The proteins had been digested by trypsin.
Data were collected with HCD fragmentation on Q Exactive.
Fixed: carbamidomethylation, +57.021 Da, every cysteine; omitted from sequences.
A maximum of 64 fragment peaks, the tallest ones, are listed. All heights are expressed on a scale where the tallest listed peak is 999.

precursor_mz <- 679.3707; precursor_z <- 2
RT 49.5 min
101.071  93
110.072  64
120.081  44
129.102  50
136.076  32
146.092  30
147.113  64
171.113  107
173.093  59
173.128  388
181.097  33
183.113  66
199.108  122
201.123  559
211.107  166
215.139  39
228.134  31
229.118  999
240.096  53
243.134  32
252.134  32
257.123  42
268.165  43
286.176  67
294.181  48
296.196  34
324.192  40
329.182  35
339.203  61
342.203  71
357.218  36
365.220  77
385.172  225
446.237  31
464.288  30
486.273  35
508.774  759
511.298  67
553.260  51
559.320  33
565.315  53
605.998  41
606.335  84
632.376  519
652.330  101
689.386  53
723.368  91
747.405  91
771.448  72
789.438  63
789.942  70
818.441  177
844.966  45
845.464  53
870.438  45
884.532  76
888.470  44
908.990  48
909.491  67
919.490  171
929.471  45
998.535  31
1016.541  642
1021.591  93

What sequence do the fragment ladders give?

Charge 2+ and m/z 679.3707 put the neutral mass of the precursor at 1356.727 Da.

y ions in order from the C-terminus, measured from water plus a proton (19.018):
y1 147.113: +128.095 = K
y2 294.181: +147.068 = F
y3 365.220: +71.039 = A
y4 464.288: +99.068 = V
y6 632.376: +168.088 = a gap (could be A + P, in either order)
y7 747.405: +115.029 = D
y8 818.441: +71.036 = A
y9 919.490: +101.049 = T
y10 1016.541: +97.051 = P
From the last y ion to the intact peptide (MH+): 341.19 = an unread stretch

Starting from a proton (1.007), the b series reads from the N-terminus:
b2 229.118: +228.111 = a gap (could be D + L/I, or E + V, or M + P, in either order)
b3 342.203: +113.085 = L/I

Together the steps give <228.111>LPTAD<168.088>VAFK, with each open stretch written as its mass. Read L as L or I.

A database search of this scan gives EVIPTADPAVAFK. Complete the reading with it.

228.111: EV, 228.111 by calculation
168.088: PA, 168.090 by calculation
Total: 1356.729 Da calculated, 1356.727 Da from the precursor.

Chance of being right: 99%
Annotated peaks: 120.081 = imm F; 129.102 = y1-18; 147.113 = y1; 171.113 = int. AV; 173.093 = int. TA; 181.097 = int. PT-18; 199.108 = int. PT; 201.123 = a2; 211.107 = b2-18; 229.118 = b2; 268.165 = int. PAV; 294.181 = y2; 324.192 = b3-18; 339.203 = int. PAVA; 342.203 = b3; 365.220 = y3; 385.172 = int. PTAD; 464.288 = y4; 486.273 = int. PAVAF; 508.774 = y10(2+); 553.260 = int. PTADPA; 565.315 = y11(2+); 606.335 = y12-17(2+); 632.376 = y6; 747.405 = y7; 818.441 = y8; 919.490 = y9; 998.535 = y10-18; 1016.541 = y10
Further peaks fit a co-eluting peptide: TVQQSIENIHLNAALLNR, 3+, precursor 678.71. Ions: 329.182 = b3; 771.448 = y7; 884.532 = y8; 1021.591 = y9